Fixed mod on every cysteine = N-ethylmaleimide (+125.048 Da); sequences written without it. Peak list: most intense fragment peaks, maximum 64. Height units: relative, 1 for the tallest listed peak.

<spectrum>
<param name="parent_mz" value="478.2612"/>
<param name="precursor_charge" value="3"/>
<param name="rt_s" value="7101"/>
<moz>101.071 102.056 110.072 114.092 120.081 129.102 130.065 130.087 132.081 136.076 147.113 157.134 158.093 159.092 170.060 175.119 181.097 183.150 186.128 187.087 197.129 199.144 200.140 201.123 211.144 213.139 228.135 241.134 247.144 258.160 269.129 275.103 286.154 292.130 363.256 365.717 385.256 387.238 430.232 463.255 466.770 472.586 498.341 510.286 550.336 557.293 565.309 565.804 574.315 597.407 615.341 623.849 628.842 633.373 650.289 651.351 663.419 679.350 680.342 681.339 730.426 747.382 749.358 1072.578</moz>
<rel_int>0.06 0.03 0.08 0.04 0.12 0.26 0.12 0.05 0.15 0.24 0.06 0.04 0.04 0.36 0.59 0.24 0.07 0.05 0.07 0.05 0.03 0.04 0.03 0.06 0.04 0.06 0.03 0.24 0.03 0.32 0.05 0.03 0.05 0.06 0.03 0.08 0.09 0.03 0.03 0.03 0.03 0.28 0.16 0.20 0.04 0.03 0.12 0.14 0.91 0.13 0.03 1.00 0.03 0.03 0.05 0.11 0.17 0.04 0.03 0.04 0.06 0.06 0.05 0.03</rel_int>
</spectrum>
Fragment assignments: y1 +R (175.119) | y3 +PI (385.256) | y4 +L (498.341) | y7 2+ +YRD (466.770) | y8 2+ +S (510.286) | y9 2+ +Q (574.315) | y10 2+ +V (623.849) | b2 +WV (286.154) | y1-NH3 (158.093) | y9-H2O 2+ (565.309) | y9-NH3 2+ (565.804) | y10-NH3 2+ (615.341) | a2 (258.160) | prec-NH3 3+ (472.586) | internal-LP-CO (183.150) | internal-VQ-CO (200.140) | internal-LP (211.144) | internal-VQ (228.135) | imm Q (101.071) | imm Y (136.076) | imm W (159.092)
Top hit: WVQSYRDLPIR, confident
Modifications: none; Chemical formula: C66H101N19O17; Precursor error: -0.4 ppm; Explained intensity: 57%; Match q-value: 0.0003

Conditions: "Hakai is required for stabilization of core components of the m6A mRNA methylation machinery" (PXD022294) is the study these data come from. Sample from Drosophila melanogaster. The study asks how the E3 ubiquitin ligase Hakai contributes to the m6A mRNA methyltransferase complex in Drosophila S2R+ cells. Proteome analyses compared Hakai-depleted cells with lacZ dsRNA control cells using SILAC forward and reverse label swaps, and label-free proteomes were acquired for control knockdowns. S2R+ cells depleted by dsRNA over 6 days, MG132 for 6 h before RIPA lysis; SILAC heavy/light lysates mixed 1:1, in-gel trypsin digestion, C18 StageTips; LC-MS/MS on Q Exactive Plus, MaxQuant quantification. Experimental condition: strain: S2R+; material: cells; genotype: control knockdown (lacZ dsRNA). Protease for the digest: trypsin. Instrument: Q Exactive Plus (fragmentation by HCD).